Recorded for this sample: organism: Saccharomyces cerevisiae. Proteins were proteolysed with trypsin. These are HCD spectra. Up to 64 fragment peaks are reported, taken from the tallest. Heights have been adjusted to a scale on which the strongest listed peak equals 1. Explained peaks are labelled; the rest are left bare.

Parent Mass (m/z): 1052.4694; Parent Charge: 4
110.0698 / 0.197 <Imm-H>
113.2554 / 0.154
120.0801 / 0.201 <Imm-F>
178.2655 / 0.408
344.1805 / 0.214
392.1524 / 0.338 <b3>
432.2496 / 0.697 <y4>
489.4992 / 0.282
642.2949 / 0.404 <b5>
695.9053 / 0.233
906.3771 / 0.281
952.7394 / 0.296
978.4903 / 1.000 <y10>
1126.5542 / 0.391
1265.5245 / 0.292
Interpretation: FEDIHPYSVSYSWDKQVEDEDHM[Oxidation]EVFPAGSSFPSTK (confidence 60%) / something unlisted (confidence 40%)